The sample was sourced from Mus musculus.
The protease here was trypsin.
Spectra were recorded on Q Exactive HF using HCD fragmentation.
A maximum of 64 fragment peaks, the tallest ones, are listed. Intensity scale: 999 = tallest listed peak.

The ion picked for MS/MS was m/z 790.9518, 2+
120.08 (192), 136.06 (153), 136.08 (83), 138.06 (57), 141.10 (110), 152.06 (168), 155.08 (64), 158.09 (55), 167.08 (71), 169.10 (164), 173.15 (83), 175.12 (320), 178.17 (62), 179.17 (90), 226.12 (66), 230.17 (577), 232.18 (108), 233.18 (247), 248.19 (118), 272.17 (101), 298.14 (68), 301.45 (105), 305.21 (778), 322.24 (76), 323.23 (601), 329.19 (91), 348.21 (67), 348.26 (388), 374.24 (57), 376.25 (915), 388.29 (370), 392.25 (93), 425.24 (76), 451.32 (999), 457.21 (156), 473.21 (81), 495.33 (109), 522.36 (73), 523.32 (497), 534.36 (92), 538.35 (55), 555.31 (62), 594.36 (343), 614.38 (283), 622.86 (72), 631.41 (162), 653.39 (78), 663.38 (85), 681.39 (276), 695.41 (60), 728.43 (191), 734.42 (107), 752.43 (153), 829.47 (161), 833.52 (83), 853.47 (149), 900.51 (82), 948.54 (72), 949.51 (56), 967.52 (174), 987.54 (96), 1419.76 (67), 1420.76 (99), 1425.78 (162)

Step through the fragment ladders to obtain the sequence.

The precursor at m/z 790.9518 with charge 2+ has a neutral mass of 1579.889 Da.

We read the y series from the C-terminus, starting from water plus a proton (19.018):
y1 451.32: +432.30 = K(+304.21)
y2 614.38: +163.06 = Y
y3 728.43: +114.05 = N
y4 829.47: +101.04 = T
y5 900.51: +71.04 = A
y6 987.54: +87.03 = S
What is left from the last y ion to MH+: 593.36 = a gap that this step does not resolve

b ions in order from the N-terminus, measured from a proton (1.007):
b1 376.25: +375.24 = A with the terminal +304.21
b2 523.32: +147.07 = F
b3 594.36: +71.04 = A
b4 681.39: +87.03 = S
b5 752.43: +71.04 = A
b6 853.47: +101.04 = T
b7 967.52: +114.05 = N
Between the last b ion and the whole peptide (MH+ - H2O): 595.37 = a gap, perhaps K(+304.21) + Y

[+304.2071]-AFASATNYK[+304.2071], calculated mass 1579.886 Da, is the peptide that was matched.

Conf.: 99%
Matched peaks:
451.32	y1
614.38	y2
728.43	y3
829.47	y4
900.51	y5
987.54	y6
376.25	b1
523.32	b2
594.36	b3
681.39	b4
752.43	b5
853.47	b6
967.52	b7
663.38	b4-H2O
734.42	b5-H2O
949.51	b7-H2O
348.26	a1
495.33	a2
653.39	a4
120.08	imm F
136.08	imm Y
305.21	whole tag